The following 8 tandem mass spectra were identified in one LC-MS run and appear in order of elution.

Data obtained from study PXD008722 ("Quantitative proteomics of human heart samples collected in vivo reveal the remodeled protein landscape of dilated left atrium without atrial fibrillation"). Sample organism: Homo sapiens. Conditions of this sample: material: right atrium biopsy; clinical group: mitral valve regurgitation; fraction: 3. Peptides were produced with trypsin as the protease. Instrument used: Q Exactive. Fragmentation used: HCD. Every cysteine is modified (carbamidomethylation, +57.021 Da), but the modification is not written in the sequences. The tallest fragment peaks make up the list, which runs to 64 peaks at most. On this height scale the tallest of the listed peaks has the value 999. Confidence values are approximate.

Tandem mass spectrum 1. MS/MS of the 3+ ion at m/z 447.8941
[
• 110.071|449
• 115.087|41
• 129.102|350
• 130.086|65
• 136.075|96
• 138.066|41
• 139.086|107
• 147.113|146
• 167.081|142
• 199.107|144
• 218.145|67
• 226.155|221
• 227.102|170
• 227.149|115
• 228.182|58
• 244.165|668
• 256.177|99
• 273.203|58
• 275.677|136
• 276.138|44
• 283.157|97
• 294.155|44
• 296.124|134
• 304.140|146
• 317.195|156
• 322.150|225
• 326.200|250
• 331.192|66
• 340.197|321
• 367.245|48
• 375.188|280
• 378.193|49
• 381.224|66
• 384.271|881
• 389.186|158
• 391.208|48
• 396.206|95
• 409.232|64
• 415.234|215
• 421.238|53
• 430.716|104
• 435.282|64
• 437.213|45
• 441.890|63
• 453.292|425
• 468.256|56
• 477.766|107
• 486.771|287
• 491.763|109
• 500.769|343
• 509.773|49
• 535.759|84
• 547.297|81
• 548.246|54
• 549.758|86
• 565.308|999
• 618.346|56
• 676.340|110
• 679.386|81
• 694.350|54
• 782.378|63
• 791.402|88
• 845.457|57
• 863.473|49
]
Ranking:
1. RVKS(+79.97)PEPSHPK - very high, 99%
PTMs: phosphorylation on S4 | Calculated monoisotopic mass: 1340.6602 Da | Explained intensity: 74% | Backbone bonds with an ion: 9 of 10 | Protein: Titin (TTN, Q8WZ42) | Taxon: Homo sapiens
Assignments:
[
• 110.071|449 imm. H
• 115.087|41 unknown
• 129.102|350 y1-H2O
• 130.086|65 y1-NH3
• 136.075|96 unknown
• 138.066|41 unknown
• 139.086|107 unknown
• 147.113|146 y1
• 167.081|142 unknown
• 199.107|144 internal PE-CO
• 218.145|67 unknown
• 226.155|221 y2-H2O
• 227.102|170 internal PE
• 227.149|115 b4-H3PO4 2+
• 228.182|58 a2
• 244.165|668 y2
• 256.177|99 b2
• 273.203|58 unknown
• 275.677|136 b5-H3PO4 2+
• 276.138|44 b4 2+
• 283.157|97 y5 2+
• 294.155|44 unknown
• 296.124|134 unknown
• 304.140|146 internal PSH-H2O
• 317.195|156 unknown
• 322.150|225 internal PSH
• 326.200|250 unknown
• 331.192|66 unknown
• 340.197|321 b6-H3PO4 2+
• 367.245|48 b3-NH3
• 375.188|280 unknown
• 378.193|49 unknown
• 381.224|66 y3
• 384.271|881 b3
• 389.186|158 b6 2+
• 391.208|48 unknown
• 396.206|95 y7 2+
• 409.232|64 unknown
• 415.234|215 precursor-H3PO4 3+
• 421.238|53 unknown
• 430.716|104 y8-H3PO4 2+
• 435.282|64 unknown
• 437.213|45 unknown
• 441.890|63 precursor-H2O 3+
• 453.292|425 b4-H3PO4
• 468.256|56 y4
• 477.766|107 unknown
• 486.771|287 unknown
• 491.763|109 unknown
• 500.769|343 b9-H3PO4 2+
• 509.773|49 unknown
• 535.759|84 unknown
• 547.297|81 y5-H2O
• 548.246|54 internal PEPSH
• 549.758|86 b9 2+
• 565.308|999 y5
• 618.346|56 unknown
• 676.340|110 y6-H2O
• 679.386|81 b6-H3PO4
• 694.350|54 y6
• 782.378|63 unknown
• 791.402|88 y7
• 845.457|57 unknown
• 863.473|49 b8-H3PO4
]

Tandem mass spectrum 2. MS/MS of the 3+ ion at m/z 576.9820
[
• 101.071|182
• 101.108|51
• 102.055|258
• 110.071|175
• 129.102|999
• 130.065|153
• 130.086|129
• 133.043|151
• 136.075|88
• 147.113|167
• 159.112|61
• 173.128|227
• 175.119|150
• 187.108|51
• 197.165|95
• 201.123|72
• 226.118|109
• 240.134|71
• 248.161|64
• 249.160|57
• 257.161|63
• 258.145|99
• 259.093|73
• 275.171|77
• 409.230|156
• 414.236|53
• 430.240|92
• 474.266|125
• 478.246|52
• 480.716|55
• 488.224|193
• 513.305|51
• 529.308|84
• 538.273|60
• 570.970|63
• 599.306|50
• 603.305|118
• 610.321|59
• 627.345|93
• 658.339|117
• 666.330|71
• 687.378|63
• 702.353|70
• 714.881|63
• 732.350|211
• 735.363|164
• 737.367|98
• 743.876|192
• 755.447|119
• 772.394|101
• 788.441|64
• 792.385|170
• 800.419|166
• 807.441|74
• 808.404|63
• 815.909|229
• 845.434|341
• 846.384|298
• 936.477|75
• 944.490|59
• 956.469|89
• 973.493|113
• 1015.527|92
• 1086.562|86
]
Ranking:
1. KLGDVNKQLEEAQQK via the M+1 peak - very high, 99%
PTMs: none | Calculated monoisotopic mass: 1726.9214 Da | Explained intensity: 50% | Backbone bonds with an ion: 12 of 14 | Protein: Unconventional myosin-XVIIIb (MYO18B, Q8IUG5) | Taxon: Homo sapiens
Assignments:
[
• 101.071|182 imm. Q
• 101.108|51 a1
• 102.055|258 imm. E
• 110.071|175 unknown
• 129.102|999 y1-H2O
• 130.065|153 unknown
• 130.086|129 y1-NH3
• 133.043|151 unknown
• 136.075|88 unknown
• 147.113|167 y1
• 159.112|61 unknown
• 173.128|227 unknown
• 175.119|150 unknown
• 187.108|51 unknown
• 197.165|95 unknown
• 201.123|72 unknown
• 226.118|109 unknown
• 240.134|71 unknown
• 248.161|64 unknown
• 249.160|57 unknown
• 257.161|63 y2-H2O
• 258.145|99 y2-NH3
• 259.093|73 unknown
• 275.171|77 y2
• 409.230|156 unknown
• 414.236|53 b4
• 430.240|92 unknown
• 474.266|125 y4
• 478.246|52 y8-H2O 2+
• 480.716|55 unknown
• 488.224|193 unknown
• 513.305|51 b5
• 529.308|84 unknown
• 538.273|60 unknown
• 570.970|63 precursor-NH3 3+
• 599.306|50 unknown
• 603.305|118 y5
• 610.321|59 b6-NH3
• 627.345|93 b6
• 658.339|117 unknown
• 666.330|71 unknown
• 687.378|63 unknown
• 702.353|70 unknown
• 714.881|63 unknown
• 732.350|211 y6
• 735.363|164 y13-NH3 2+
• 737.367|98 unknown
• 743.876|192 y13 2+
• 755.447|119 b7
• 772.394|101 unknown
• 788.441|64 unknown
• 792.385|170 unknown
• 800.419|166 y14 2+
• 807.441|74 unknown
• 808.404|63 unknown
• 815.909|229 unknown
• 845.434|341 y7
• 846.384|298 unknown
• 936.477|75 unknown
• 944.490|59 unknown
• 956.469|89 y8-NH3
• 973.493|113 y8
• 1015.527|92 unknown
• 1086.562|86 unknown
]

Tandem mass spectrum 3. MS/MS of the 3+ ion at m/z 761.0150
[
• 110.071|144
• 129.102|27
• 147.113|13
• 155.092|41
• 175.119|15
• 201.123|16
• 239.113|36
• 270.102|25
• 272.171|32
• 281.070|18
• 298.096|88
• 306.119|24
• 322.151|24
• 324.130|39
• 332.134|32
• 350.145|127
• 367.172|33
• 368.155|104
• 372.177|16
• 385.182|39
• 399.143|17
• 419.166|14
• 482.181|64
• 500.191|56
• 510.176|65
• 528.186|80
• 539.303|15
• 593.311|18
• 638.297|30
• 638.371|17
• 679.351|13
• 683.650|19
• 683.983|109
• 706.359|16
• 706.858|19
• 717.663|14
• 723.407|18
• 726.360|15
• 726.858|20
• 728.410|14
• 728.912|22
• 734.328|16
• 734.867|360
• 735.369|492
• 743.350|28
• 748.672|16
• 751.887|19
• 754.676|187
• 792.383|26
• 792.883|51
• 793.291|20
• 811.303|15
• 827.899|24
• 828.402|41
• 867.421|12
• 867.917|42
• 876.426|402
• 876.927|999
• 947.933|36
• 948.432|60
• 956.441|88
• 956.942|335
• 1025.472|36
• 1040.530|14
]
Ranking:
1. ETHCPADGPEQCELVQRPR via the M+2 peak - very high, 99%
PTMs: only the fixed ones | Calculated monoisotopic mass: 2278.0219 Da | Explained intensity: 84% | Backbone bonds with an ion: 10 of 18 | Protein: Isoform 3 of Voltage-dependent calcium channel subunit alpha-2/delta-2 (CACNA2D2, Q9NY47-3) | Taxon: Homo sapiens
Assignments:
[
• 110.071|144 imm. H
• 129.102|27 unknown
• 147.113|13 unknown
• 155.092|41 unknown
• 175.119|15 y1
• 201.123|16 unknown
• 239.113|36 unknown
• 270.102|25 unknown
• 272.171|32 y2
• 281.070|18 unknown
• 298.096|88 unknown
• 306.119|24 unknown
• 322.151|24 unknown
• 324.130|39 unknown
• 332.134|32 unknown
• 350.145|127 b3-H2O
• 367.172|33 unknown
• 368.155|104 b3
• 372.177|16 unknown
• 385.182|39 unknown
• 399.143|17 internal THC
• 419.166|14 unknown
• 482.181|64 unknown
• 500.191|56 a4
• 510.176|65 b4-H2O
• 528.186|80 b4
• 539.303|15 y4-NH3
• 593.311|18 y9 2+
• 638.297|30 unknown
• 638.371|17 y5-NH3
• 679.351|13 unknown
• 683.650|19 y17 3+
• 683.983|109 y17 3+ iso1
• 706.359|16 y11 2+
• 706.858|19 y11 2+ iso1
• 717.663|14 unknown
• 723.407|18 unknown
• 726.360|15 y12-NH3 2+
• 726.858|20 y12-NH3 2+ iso1
• 728.410|14 unknown
• 728.912|22 unknown
• 734.328|16 unknown
• 734.867|360 y12 2+
• 735.369|492 y12 2+ iso1
• 743.350|28 unknown
• 748.672|16 unknown
• 751.887|19 unknown
• 754.676|187 precursor-NH3 3+
• 792.383|26 y13 2+
• 792.883|51 y13 2+ iso1
• 793.291|20 b7-H2O
• 811.303|15 b7
• 827.899|24 y14 2+
• 828.402|41 y14 2+ iso1
• 867.421|12 y15-H2O 2+
• 867.917|42 y15-NH3 2+
• 876.426|402 y15 2+
• 876.927|999 y15 2+ iso1
• 947.933|36 y16-NH3 2+
• 948.432|60 y16-NH3 2+ iso1
• 956.441|88 y16 2+
• 956.942|335 y16 2+ iso1
• 1025.472|36 unknown
• 1040.530|14 y8-NH3
]

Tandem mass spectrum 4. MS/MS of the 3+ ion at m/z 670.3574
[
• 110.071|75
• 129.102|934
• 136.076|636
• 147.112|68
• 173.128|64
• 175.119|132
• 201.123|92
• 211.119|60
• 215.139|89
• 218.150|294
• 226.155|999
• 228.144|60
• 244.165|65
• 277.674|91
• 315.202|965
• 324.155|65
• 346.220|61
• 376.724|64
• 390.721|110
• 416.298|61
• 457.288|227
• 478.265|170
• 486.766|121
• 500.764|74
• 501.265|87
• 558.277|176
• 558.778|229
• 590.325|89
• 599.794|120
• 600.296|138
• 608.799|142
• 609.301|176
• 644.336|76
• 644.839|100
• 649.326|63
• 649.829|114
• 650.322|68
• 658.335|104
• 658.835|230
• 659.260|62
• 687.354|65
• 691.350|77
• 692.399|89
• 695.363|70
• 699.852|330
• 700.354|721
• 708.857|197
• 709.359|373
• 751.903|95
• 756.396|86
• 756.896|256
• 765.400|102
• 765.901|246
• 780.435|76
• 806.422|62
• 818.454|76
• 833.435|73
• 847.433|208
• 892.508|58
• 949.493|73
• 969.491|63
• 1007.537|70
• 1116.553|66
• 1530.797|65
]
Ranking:
1. ARTKPPEGYDTVTLYPKA via the M+2 peak - very high, 99%
PTMs: none | Calculated monoisotopic mass: 2006.0473 Da | Explained intensity: 73% | Backbone bonds with an ion: 12 of 17 | Protein: PDZ and LIM domain protein 3 (PDLIM3, Q53GG5) | Taxon: Homo sapiens
Assignments:
[
• 110.071|75 unknown
• 129.102|934 unknown
• 136.076|636 imm. Y
• 147.112|68 unknown
• 173.128|64 unknown
• 175.119|132 unknown
• 201.123|92 y2-NH3
• 211.119|60 b2-NH3
• 215.139|89 internal TL
• 218.150|294 y2
• 226.155|999 internal KP
• 228.144|60 b2
• 244.165|65 unknown
• 277.674|91 b5 2+
• 315.202|965 y3
• 324.155|65 internal PPE
• 346.220|61 unknown
• 376.724|64 unknown
• 390.721|110 b7 2+
• 416.298|61 unknown
• 457.288|227 b4
• 478.265|170 y4
• 486.766|121 unknown
• 500.764|74 b9 2+
• 501.265|87 b9 2+ iso1
• 558.277|176 b10 2+
• 558.778|229 b10 2+ iso1
• 590.325|89 unknown
• 599.794|120 b11-H2O 2+
• 600.296|138 b11-H2O 2+ iso1
• 608.799|142 b11 2+
• 609.301|176 b11 2+ iso1
• 644.336|76 unknown
• 644.839|100 unknown
• 649.326|63 b12-H2O 2+
• 649.829|114 b12-H2O 2+ iso1
• 650.322|68 unknown
• 658.335|104 b12 2+
• 658.835|230 b12 2+ iso1
• 659.260|62 unknown
• 687.354|65 unknown
• 691.350|77 unknown
• 692.399|89 y6
• 695.363|70 unknown
• 699.852|330 b13-H2O 2+
• 700.354|721 b13-H2O 2+ iso1
• 708.857|197 b13 2+
• 709.359|373 b13 2+ iso1
• 751.903|95 unknown
• 756.396|86 b14-H2O 2+
• 756.896|256 b14-H2O 2+ iso1
• 765.400|102 b14 2+
• 765.901|246 b14 2+ iso1
• 780.435|76 b7
• 806.422|62 unknown
• 818.454|76 unknown
• 833.435|73 unknown
• 847.433|208 unknown
• 892.508|58 y8
• 949.493|73 unknown
• 969.491|63 unknown
• 1007.537|70 y9
• 1116.553|66 unknown
• 1530.797|65 unknown
]

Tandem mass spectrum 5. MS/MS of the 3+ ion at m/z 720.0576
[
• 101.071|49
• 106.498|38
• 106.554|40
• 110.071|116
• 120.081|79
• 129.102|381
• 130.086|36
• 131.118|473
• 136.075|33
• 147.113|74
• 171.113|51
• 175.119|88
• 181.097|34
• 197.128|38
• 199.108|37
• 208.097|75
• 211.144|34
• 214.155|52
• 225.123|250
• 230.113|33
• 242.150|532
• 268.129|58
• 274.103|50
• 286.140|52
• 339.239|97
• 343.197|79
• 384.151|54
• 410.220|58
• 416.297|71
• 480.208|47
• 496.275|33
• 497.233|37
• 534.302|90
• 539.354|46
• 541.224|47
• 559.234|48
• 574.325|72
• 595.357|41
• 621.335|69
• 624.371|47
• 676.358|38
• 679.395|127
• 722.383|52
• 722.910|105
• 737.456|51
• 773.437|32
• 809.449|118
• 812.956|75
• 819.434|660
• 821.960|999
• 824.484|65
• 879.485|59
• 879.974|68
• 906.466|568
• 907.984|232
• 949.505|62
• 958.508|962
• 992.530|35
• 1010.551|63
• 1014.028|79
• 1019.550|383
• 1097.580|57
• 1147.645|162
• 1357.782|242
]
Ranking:
1. LQTGDPTSPIKLSPTSPVYR via the M+1 peak - very high, 99%
PTMs: none | Calculated monoisotopic mass: 2156.1477 Da | Explained intensity: 76% | Backbone bonds with an ion: 14 of 19 | Protein: Microtubule-associated tumor suppressor candidate 2 (MTUS2, Q5JR59) | Taxon: Homo sapiens
Assignments:
[
• 101.071|49 imm. Q
• 106.498|38 unknown
• 106.554|40 unknown
• 110.071|116 unknown
• 120.081|79 unknown
• 129.102|381 unknown
• 130.086|36 unknown
• 131.118|473 unknown
• 136.075|33 imm. Y
• 147.113|74 unknown
• 171.113|51 internal PT-CO
• 175.119|88 y1
• 181.097|34 internal PT-H2O
• 197.128|38 internal PV
• 199.108|37 internal PT
• 208.097|75 unknown
• 211.144|34 internal PI
• 214.155|52 a2
• 225.123|250 b2-NH3
• 230.113|33 internal QT
• 242.150|532 b2
• 268.129|58 internal PTS-H2O
• 274.103|50 internal TGD
• 286.140|52 internal PTS
• 339.239|97 internal PIK
• 343.197|79 b3
• 384.151|54 unknown
• 410.220|58 y7 2+
• 416.297|71 unknown
• 480.208|47 unknown
• 496.275|33 internal PTSPI
• 497.233|37 b5-H2O
• 534.302|90 y4
• 539.354|46 internal PIKLS
• 541.224|47 unknown
• 559.234|48 unknown
• 574.325|72 y10 2+
• 595.357|41 unknown
• 621.335|69 y5
• 624.371|47 internal PTSPIK
• 676.358|38 unknown
• 679.395|127 y12 2+
• 722.383|52 y6
• 722.910|105 y13 2+
• 737.456|51 unknown
• 773.437|32 y14 2+
• 809.449|118 unknown
• 812.956|75 y15-H2O 2+
• 819.434|660 y7
• 821.960|999 y15 2+
• 824.484|65 unknown
• 879.485|59 unknown
• 879.974|68 unknown
• 906.466|568 y8
• 907.984|232 y17 2+
• 949.505|62 y18-H2O 2+
• 958.508|962 y18 2+
• 992.530|35 unknown
• 1010.551|63 unknown
• 1014.028|79 y19-NH3 2+
• 1019.550|383 y9
• 1097.580|57 unknown
• 1147.645|162 y10
• 1357.782|242 y12
]

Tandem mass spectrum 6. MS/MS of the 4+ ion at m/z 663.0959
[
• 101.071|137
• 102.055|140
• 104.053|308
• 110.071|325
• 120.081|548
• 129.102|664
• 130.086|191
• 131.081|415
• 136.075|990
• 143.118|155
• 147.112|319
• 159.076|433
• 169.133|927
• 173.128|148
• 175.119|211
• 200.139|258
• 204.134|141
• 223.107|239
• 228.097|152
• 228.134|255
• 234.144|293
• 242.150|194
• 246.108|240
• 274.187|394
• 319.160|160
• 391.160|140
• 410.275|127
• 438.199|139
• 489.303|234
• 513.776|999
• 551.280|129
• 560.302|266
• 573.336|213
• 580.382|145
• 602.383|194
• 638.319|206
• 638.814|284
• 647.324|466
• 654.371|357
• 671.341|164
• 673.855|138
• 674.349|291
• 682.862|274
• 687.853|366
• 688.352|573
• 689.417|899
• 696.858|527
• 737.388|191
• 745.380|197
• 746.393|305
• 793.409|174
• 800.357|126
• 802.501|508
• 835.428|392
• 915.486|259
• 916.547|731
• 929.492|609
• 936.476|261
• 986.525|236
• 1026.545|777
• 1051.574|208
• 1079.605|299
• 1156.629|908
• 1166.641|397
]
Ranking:
1. QVLLKEEHSDNVVMPPDQIIESK via the M+1 peak - high, 90%
PTMs: none | Calculated monoisotopic mass: 2647.3527 Da | Explained intensity: 39% | Backbone bonds with an ion: 8 of 22 | Protein: Titin (TTN, Q8WZ42) | Taxon: Homo sapiens
Assignments:
[
• 101.071|137 a1
• 102.055|140 imm. E
• 104.053|308 imm. M
• 110.071|325 imm. H
• 120.081|548 unknown
• 129.102|664 y1-H2O
• 130.086|191 y1-NH3
• 131.081|415 unknown
• 136.075|990 unknown
• 143.118|155 unknown
• 147.112|319 y1
• 159.076|433 unknown
• 169.133|927 unknown
• 173.128|148 unknown
• 175.119|211 unknown
• 200.139|258 a2
• 204.134|141 unknown
• 223.107|239 unknown
• 228.097|152 unknown
• 228.134|255 b2
• 234.144|293 y2
• 242.150|194 unknown
• 246.108|240 unknown
• 274.187|394 unknown
• 319.160|160 unknown
• 391.160|140 unknown
• 410.275|127 unknown
• 438.199|139 internal PPDQ
• 489.303|234 unknown
• 513.776|999 y9 2+
• 551.280|129 internal PPDQI
• 560.302|266 unknown
• 573.336|213 unknown
• 580.382|145 unknown
• 602.383|194 unknown
• 638.319|206 b11-H2O 2+
• 638.814|284 b11-NH3 2+
• 647.324|466 b11 2+
• 654.371|357 unknown
• 671.341|164 unknown
• 673.855|138 unknown
• 674.349|291 unknown
• 682.862|274 unknown
• 687.853|366 b12-H2O 2+
• 688.352|573 b12-NH3 2+
• 689.417|899 unknown
• 696.858|527 b12 2+
• 737.388|191 b13-H2O 2+
• 745.380|197 unknown
• 746.393|305 b13 2+
• 793.409|174 unknown
• 800.357|126 unknown
• 802.501|508 unknown
• 835.428|392 unknown
• 915.486|259 unknown
• 916.547|731 unknown
• 929.492|609 y8
• 936.476|261 unknown
• 986.525|236 unknown
• 1026.545|777 y9
• 1051.574|208 unknown
• 1079.605|299 unknown
• 1156.629|908 unknown
• 1166.641|397 unknown
]

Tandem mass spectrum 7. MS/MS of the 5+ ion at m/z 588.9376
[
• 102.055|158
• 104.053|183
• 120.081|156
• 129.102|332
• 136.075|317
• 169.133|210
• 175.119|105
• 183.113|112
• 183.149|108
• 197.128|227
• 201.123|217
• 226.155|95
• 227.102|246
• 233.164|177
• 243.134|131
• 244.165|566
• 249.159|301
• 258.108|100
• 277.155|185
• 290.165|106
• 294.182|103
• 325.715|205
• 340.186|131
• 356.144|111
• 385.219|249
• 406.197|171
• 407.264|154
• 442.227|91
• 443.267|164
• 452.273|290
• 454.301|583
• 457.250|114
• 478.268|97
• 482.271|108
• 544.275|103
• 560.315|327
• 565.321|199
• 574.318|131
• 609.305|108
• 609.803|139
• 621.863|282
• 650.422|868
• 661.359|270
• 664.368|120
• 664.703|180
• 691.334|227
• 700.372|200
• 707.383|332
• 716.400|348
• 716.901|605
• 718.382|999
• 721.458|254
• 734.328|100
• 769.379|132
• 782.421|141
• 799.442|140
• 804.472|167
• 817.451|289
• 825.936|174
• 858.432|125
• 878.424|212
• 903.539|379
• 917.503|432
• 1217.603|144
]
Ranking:
1. RVEPPPKVPELPEKPAPEEVAPVPIPK via the M+1 peak - very high, 99%
PTMs: none | Calculated monoisotopic mass: 2938.6532 Da | Explained intensity: 43% | Backbone bonds with an ion: 13 of 26 | Protein: Titin (TTN, Q8WZ42) | Taxon: Homo sapiens
Assignments:
[
• 102.055|158 imm. E
• 104.053|183 unknown
• 120.081|156 b2-NH3 2+
• 129.102|332 y1-H2O
• 136.075|317 unknown
• 169.133|210 unknown
• 175.119|105 unknown
• 183.113|112 unknown
• 183.149|108 unknown
• 197.128|227 unknown
• 201.123|217 unknown
• 226.155|95 y2-H2O
• 227.102|246 unknown
• 233.164|177 unknown
• 243.134|131 unknown
• 244.165|566 y2
• 249.159|301 unknown
• 258.108|100 unknown
• 277.155|185 unknown
• 290.165|106 b5 2+
• 294.182|103 internal PVP
• 325.715|205 y6 2+
• 340.186|131 internal PEL
• 356.144|111 internal PEE
• 385.219|249 b3
• 406.197|171 unknown
• 407.264|154 internal PVPI
• 442.227|91 unknown
• 443.267|164 b8-H2O 2+
• 452.273|290 b8 2+
• 454.301|583 y4
• 457.250|114 unknown
• 478.268|97 unknown
• 482.271|108 b4
• 544.275|103 unknown
• 560.315|327 unknown
• 565.321|199 b10 2+
• 574.318|131 unknown
• 609.305|108 unknown
• 609.803|139 unknown
• 621.863|282 b11 2+
• 650.422|868 y6
• 661.359|270 unknown
• 664.368|120 b18 3+
• 664.703|180 b18 3+ iso1
• 691.334|227 unknown
• 700.372|200 unknown
• 707.383|332 b19 3+
• 716.400|348 unknown
• 716.901|605 unknown
• 718.382|999 unknown
• 721.458|254 y7
• 734.328|100 unknown
• 769.379|132 unknown
• 782.421|141 unknown
• 799.442|140 unknown
• 804.472|167 b7
• 817.451|289 unknown
• 825.936|174 unknown
• 858.432|125 unknown
• 878.424|212 unknown
• 903.539|379 b8
• 917.503|432 unknown
• 1217.603|144 unknown
]

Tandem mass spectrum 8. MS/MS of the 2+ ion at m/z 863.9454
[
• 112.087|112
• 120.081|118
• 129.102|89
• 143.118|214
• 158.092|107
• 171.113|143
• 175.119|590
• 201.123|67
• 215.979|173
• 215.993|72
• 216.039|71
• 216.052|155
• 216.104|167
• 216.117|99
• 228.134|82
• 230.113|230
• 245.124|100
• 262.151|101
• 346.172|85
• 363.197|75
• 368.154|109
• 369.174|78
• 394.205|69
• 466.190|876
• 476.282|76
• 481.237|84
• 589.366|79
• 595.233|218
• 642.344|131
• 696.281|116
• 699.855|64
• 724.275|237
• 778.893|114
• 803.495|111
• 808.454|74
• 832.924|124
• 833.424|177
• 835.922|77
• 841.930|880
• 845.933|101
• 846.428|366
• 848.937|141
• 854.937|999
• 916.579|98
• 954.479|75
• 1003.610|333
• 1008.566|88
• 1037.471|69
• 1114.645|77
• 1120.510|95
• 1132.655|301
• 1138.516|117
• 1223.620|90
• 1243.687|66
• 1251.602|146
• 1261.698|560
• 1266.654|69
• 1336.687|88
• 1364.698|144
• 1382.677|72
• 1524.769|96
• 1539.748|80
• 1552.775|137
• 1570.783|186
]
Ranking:
1. GLGTDEESILTLLTSR, carrying a sodium ion in place of a proton (+21.982 Da) at an undetermined site - high, 90%
Protein: Annexin A5 (ANXA5, P08758) | Taxon: Homo sapiens
Assignments:
[
• 112.087|112 imm. R-NH3
• 120.081|118 unknown
• 129.102|89 unknown
• 143.118|214 a2
• 158.092|107 y1-NH3
• 171.113|143 b2
• 175.119|590 y1
• 201.123|67 internal SI
• 215.979|173 unknown
• 215.993|72 unknown
• 216.039|71 unknown
• 216.052|155 unknown
• 216.104|167 unknown
• 216.117|99 unknown
• 228.134|82 b3
• 230.113|230 unknown
• 245.124|100 y2-NH3
• 262.151|101 y2
• 346.172|85 y3-NH3
• 363.197|75 y3
• 368.154|109 unknown
• 369.174|78 unknown
• 394.205|69 unknown
• 466.190|876 b5
• 476.282|76 y4
• 481.237|84 unknown
• 589.366|79 y5
• 595.233|218 b6
• 642.344|131 unknown
• 696.281|116 a7
• 699.855|64 y12 2+
• 724.275|237 b7
• 778.893|114 y14 2+
• 803.495|111 y7
• 808.454|74 unknown
• 832.924|124 unknown
• 833.424|177 unknown
• 835.922|77 unknown
• 841.930|880 unknown
• 845.933|101 unknown
• 846.428|366 unknown
• 848.937|141 unknown
• 854.937|999 precursor-H2O 2+
• 916.579|98 y8
• 954.479|75 unknown
• 1003.610|333 y9
• 1008.566|88 unknown
• 1037.471|69 b10
• 1114.645|77 y10-H2O
• 1120.510|95 b11-H2O
• 1132.655|301 y10
• 1138.516|117 b11
• 1223.620|90 unknown
• 1243.687|66 y11-H2O
• 1251.602|146 b12
• 1261.698|560 y11
• 1266.654|69 unknown
• 1336.687|88 a13
• 1364.698|144 b13
• 1382.677|72 unknown
• 1524.769|96 a15
• 1539.748|80 y14-NH3
• 1552.775|137 b15
• 1570.783|186 unknown
]